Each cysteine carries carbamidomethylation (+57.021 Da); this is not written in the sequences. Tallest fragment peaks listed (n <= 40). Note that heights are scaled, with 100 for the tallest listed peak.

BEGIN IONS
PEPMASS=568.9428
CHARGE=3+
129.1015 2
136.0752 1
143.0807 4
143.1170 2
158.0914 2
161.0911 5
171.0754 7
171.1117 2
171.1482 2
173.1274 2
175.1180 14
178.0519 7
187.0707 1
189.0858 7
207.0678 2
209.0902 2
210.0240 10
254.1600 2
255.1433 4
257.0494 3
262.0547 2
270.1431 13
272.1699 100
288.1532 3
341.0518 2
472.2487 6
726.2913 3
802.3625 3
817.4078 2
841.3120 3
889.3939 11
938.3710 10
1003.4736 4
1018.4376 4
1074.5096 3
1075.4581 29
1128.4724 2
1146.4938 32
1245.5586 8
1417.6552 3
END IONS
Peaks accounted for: y1 +R (175.1180) | y2 +P (272.1699) | y14 (1417.6552) | b2 +ST (189.0858) | b3 +V (288.1532) | y1-NH3 (158.0914) | y2-H2O (254.1600) | y2-NH3 (255.1433) | b2-H2O (171.0754) | b3-H2O (270.1431) | a2 (161.0911) | internal-VA-CO (143.1170) | internal-VA (171.1117) | internal-GE (187.0707) | internal-DTVR (472.2487)
Hits:
#1 STVAGESGSADTVRDPR (confidence 85%)
Mods: none
Calculated monoisotopic mass: 1703.8075 Da
Mass error: -0.5 ppm
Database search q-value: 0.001
Neutral mass: 1703.807 Da
Peptide ends: one end was not made by the enzyme
Residues whose order the peaks leave open: S1-T2, A4-D15

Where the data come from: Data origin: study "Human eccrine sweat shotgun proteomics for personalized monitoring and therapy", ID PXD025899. The origin of the sample is Homo sapiens. The sample: material: eccrine sweat; clinical group: healthy. Cleaved with trypsin. Instrument for these spectra: Q Exactive Plus. Where isotope peaks gave a fragment's charge, it was converted to its singly charged m/z.